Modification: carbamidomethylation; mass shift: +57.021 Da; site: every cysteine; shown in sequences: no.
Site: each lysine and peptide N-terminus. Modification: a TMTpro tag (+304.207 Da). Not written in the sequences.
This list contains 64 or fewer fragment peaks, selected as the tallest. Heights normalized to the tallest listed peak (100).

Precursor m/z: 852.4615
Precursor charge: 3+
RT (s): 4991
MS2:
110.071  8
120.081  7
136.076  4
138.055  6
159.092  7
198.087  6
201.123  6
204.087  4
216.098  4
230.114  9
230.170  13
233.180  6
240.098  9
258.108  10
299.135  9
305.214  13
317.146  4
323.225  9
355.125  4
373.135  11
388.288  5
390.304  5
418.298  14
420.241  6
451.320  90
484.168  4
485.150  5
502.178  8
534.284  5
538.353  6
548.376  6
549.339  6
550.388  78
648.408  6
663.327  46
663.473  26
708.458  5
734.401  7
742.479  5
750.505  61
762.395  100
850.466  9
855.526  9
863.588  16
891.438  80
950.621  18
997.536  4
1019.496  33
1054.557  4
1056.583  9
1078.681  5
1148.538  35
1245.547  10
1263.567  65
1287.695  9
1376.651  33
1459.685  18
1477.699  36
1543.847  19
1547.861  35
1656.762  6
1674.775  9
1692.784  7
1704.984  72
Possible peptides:
#1 DNEVEQEDLTQSLSLVK	confident
Chemical formula: C97[13C]14H185N23[15N]4O40 | Theoretical neutral mass: 2554.3623 Da | Cleavages seen: 16 of 16 | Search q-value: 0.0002
Peaks accounted for: 762.395 (b4); 451.320 (y1); 891.438 (b5); 550.388 (y2); 1263.567 (b8); 750.505 (y4); 663.327 (b3); 1477.699 (b10); 1148.538 (b7); 1019.496 (b6); 1376.651 (b9); 663.473 (y3); 1459.685 (b10-18); 950.621 (y6); 863.588 (y5); 305.214 (intact tag); 373.135 (internal-QED); 258.108 (internal-EQ); 1245.547 (b8-18); 230.114 (internal-TQ); 1674.775 (b12-18); 240.098 (internal-EQ-18); 299.135 (internal-TQS-18); 502.178 (internal-EQED); 1692.784 (b12); 734.401 (a4); 201.123 (internal-SL); 420.241 (b1); 198.087 (internal-QS-18); 534.284 (b2); 1078.681 (y7); 355.125 (internal-QED-18); 216.098 (internal-QS); 317.146 (internal-TQS)
Probable second peptide in the scan: IMVSDFGLSK (2+, m/z 853.00): 538.353 (y2); 549.339 (b2); 648.408 (b3); 708.458 (y4); 850.466 (b5); 855.526 (y5); 997.536 (b6); 1054.557 (b7); 1287.695 (y9)

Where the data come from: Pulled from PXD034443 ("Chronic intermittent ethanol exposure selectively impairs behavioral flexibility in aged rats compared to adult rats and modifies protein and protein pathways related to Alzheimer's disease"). The sample under study is from Rattus norvegicus. Sample conditions: material: hippocampus; time: young adult (8 weeks old at start); tmt mix: ethanol gavage and water gavage rats; fraction: 16. For digestion, trypsin was used. Spectra were acquired on Q Exactive HF.